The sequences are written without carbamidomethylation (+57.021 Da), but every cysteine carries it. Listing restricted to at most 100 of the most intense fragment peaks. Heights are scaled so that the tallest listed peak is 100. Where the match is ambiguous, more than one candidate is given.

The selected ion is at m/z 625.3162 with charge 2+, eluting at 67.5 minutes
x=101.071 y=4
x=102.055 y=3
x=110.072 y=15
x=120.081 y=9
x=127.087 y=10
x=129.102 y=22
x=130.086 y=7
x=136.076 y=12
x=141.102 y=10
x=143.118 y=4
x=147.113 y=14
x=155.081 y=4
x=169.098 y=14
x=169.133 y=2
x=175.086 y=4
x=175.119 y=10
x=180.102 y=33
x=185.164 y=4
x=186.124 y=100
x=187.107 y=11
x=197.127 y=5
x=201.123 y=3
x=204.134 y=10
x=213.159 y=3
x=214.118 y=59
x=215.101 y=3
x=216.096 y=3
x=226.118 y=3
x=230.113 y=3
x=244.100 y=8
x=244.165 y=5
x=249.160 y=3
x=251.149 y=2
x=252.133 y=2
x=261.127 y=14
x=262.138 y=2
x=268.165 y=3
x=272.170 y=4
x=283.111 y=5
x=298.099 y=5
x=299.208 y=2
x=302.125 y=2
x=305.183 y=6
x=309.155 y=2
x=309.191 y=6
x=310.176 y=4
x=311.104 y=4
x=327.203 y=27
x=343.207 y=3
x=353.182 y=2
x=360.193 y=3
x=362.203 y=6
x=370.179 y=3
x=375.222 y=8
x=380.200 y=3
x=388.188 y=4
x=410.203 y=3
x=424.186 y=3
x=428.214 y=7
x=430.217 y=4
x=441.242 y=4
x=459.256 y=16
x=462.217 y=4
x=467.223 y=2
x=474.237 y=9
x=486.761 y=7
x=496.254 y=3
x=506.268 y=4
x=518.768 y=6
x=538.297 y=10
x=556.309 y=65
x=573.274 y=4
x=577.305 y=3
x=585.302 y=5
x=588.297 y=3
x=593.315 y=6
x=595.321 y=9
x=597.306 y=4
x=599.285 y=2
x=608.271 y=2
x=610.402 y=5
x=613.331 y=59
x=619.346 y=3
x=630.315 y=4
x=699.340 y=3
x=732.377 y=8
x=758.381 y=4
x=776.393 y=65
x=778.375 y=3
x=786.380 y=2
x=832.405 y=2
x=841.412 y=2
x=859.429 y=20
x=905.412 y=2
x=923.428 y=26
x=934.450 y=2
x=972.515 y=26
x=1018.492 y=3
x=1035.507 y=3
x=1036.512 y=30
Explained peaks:
ion	m/z
y1	147.113
y2	204.134
y3	305.183
y4	362.203
y5	459.256
y6	556.309
y7	613.331
y8	776.393
y9	923.428
y9^2	462.217
y10	1036.512
b2	214.118
b3	327.203
b4	474.237
y1-H2O	129.102
y1-NH3	130.086
y2-NH3	187.107
y5-H2O	441.242
y6-H2O	538.297
y7-H2O	595.321
y8-H2O	758.381
y9-CH4SO	859.429
y9-H2O	905.412
y9-CH4SO^2	430.217
y10-CH4SO	972.515
b3-H2O	309.191
b3-NH3	310.176
a2	186.124
a3	299.208
precursor-CH4SO^2	593.315
int. GP-CO	127.087
int. GP	155.081
int. VL-CO	185.164
int. VL	213.159
int. GTG	216.096
int. GPP	252.133
int. LM[+15.9949]	261.127
int. M[+15.9949]Y-CO	283.111
int. GPPG	309.155
int. M[+15.9949]Y	311.104
int. PPGT	353.182
int. VLM[+15.9949]	360.193
int. PPGTG	410.203
int. LM[+15.9949]Y	424.186
imm. Y	136.076
Possible sequences: {"NVLM[+15.9949]YGPPGTGK": 0.99}
Modifications: oxidation on M4 | Precursor error: +0.5 ppm | Matched intensity: 72% | Bonds covered: 10 of 11 | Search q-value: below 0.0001 | Protein match: ATPase family AAA domain-containing protein 3A (Atad3a, Q925I1) | Neutral mass: 1248.618 Da | Residues the ladder does not order: N1-V2

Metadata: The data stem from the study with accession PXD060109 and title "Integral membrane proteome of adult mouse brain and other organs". Sample from Mus musculus. Recorded for this sample: genotype: wild type; material: kidney; extract: integral membrane fraction (carbonate-extracted); time: adult. The protein sample was treated with trypsin for digestion.